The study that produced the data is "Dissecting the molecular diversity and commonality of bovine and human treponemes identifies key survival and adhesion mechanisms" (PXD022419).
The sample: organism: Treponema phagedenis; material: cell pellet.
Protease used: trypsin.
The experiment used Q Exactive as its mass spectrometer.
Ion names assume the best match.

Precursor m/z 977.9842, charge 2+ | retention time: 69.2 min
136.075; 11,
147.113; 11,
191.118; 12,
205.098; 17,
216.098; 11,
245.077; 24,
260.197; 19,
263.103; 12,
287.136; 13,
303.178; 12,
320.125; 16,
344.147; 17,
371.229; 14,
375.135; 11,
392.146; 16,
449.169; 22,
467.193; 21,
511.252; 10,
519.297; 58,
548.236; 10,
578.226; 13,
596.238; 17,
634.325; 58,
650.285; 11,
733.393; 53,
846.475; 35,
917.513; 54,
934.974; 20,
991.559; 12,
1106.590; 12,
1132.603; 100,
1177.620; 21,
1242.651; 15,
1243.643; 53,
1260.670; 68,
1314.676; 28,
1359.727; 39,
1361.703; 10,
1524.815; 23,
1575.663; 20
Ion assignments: 147.11 -> y1 +K, 260.20 -> y2 +L, 519.30 -> y4 +MQ, 634.33 -> y5 +D, 733.39 -> y6 +V, 846.48 -> y7 +I, 917.51 -> y8 +A, 1132.60 -> y10 +SQ, 1260.67 -> y11 +Q, 1359.73 -> y12 +V, 205.10 -> b2 +FG, 467.19 -> b4 +FD, 596.24 -> b5 +E, 371.23 -> y3-NH3, 1242.65 -> y11-H2O, 1243.64 -> y11-NH3, 578.23 -> b5-H2O, 216.10 -> internal QS, 245.08 -> internal DE, 263.10 -> internal FD, 287.14 -> internal SQA, 320.13 -> internal GFD, 344.15 -> internal DEV, 375.14 -> internal DMQ, 392.15 -> internal FDE, 449.17 -> internal GFDE
Proposed sequence: FGFDEVQSQAIVDMQLK (prob. 99%)
PTMs: none | Chemical formula: C87H135N21O28S | Calculated monoisotopic mass: 1953.9506 Da | Explained intensity: 79% | Bonds covered: 12 of 16 | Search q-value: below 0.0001 | Protein match: DNA gyrase subunit A (gyrA, A0A0B7GWI4) | Position in protein: 418-434 | Measured neutral mass: 1953.954 Da